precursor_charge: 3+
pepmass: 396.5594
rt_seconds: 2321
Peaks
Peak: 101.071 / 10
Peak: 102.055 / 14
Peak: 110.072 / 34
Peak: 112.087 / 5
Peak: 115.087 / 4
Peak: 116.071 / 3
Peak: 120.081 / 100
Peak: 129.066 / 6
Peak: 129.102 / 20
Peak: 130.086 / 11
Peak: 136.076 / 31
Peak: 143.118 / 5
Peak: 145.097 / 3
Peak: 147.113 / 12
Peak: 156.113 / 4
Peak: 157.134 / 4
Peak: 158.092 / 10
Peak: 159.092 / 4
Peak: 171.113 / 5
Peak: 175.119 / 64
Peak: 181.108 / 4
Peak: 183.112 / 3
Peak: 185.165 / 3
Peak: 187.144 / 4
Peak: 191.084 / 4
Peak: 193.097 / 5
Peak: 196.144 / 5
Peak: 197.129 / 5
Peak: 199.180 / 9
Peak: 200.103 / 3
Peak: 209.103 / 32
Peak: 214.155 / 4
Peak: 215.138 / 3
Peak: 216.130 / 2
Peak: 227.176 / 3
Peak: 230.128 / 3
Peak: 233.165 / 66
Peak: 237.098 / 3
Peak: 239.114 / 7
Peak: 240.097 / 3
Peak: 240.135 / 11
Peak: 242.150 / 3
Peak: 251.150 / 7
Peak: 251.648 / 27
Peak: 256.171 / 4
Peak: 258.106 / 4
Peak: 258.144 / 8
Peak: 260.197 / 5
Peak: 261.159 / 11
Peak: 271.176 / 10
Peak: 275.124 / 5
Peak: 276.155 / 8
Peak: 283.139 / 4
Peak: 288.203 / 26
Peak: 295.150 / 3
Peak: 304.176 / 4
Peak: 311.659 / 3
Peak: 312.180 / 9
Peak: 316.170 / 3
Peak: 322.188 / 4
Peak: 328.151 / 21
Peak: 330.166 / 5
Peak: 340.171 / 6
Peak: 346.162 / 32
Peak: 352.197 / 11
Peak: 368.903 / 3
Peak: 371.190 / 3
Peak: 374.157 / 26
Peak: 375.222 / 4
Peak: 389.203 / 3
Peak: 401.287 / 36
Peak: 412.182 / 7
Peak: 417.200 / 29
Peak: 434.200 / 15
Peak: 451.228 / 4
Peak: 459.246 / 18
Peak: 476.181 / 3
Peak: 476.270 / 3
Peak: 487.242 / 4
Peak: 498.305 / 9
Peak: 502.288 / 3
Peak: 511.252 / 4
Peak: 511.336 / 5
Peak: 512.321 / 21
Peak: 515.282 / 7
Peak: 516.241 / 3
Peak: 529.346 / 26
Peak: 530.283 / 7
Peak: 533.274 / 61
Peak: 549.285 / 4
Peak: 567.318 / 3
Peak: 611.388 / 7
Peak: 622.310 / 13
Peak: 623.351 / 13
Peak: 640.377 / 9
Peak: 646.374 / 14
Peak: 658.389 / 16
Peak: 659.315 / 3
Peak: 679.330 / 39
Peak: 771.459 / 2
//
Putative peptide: AHHALEQLIR
Probability correct: 0.99
Close rivals: n/a
Chemical formula: C52H86N18O14
Theoretical neutral mass: 1186.6571 Da
Explained intensity: 38%
Bond coverage: 8 of 9
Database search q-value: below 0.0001
Neutral mass: 1186.656 Da
Assignments: Imm-Q 101.071, Imm-E 102.055, Imm-H 110.072, Imm-R-NH3 112.087, y1-NH3 158.092, y1 175.119, a2 181.108, b2 209.103, y2-NH3 271.176, y2 288.203, internal HAL 322.188, b3-H2O 328.151, b6^2 330.166, b3 346.162, internal LEQ 371.190, a4 389.203, y3 401.287, b4 417.200, internal HALE 451.228, internal HHAL 459.246, a5 502.288, y4-H2O 511.336, y4-NH3 512.321, y4 529.346, b5 530.283, y5-H2O 640.377, y5 658.389

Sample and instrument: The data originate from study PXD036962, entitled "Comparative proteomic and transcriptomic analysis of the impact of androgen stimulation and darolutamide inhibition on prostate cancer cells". Organism of origin: Homo sapiens. Recorded for this sample: strain: VCaP; material: prostate cancer cell line. Enzyme: trypsin. The fragmentation method was HCD, and the measurements were made on Q Exactive Plus.